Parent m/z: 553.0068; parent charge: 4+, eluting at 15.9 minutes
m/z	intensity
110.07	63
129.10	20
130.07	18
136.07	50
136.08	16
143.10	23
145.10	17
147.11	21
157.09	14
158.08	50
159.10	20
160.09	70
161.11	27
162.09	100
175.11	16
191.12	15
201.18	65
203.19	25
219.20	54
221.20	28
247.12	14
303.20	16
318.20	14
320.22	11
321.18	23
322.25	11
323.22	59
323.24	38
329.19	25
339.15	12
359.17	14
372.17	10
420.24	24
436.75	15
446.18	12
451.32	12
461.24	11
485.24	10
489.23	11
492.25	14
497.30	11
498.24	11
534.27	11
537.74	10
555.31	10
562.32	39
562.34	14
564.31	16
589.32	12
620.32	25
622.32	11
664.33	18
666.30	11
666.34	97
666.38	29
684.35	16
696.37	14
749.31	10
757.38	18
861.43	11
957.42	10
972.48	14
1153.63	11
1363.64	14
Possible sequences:
  (+304.21)-DC(+57.02)HEEVYAGSHQYPGR [high, 99%]
PTMs: an iTRAQ 8-plex tag on the N-terminus and carbamidomethylation on C2 | Error: +0.9 ppm | Backbone bonds with an ion: 9 of 15 | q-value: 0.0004 | Protein: Acyl-CoA binding domain containing 3 (ACBD3, A0ABI7WT68) | Protein positions: 486-501 | Protein's organism: Felis catus | Observed mass: 2207.998 Da
Marked peaks:
y3+ +PGR	329.19
y4+ +Y	492.25
y5+ +Q	620.32
y6+ +H	757.38
y9+ +AGS	972.48
y12+ +EVY	1363.64
y13+++ +E	498.24
b1+ +(+304.21)-D	420.24
b3++ +C(+57.02)H	359.17
b6++ +EEV	537.74
imm. H	110.07
imm. Y	136.07

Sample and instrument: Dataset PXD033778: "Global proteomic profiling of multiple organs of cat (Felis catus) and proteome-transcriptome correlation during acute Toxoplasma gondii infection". The sample was taken from Felis catus. The sample: time: 7 days post-infection. Proteins were proteolysed with trypsin. MS instrument: TripleTOF 5600.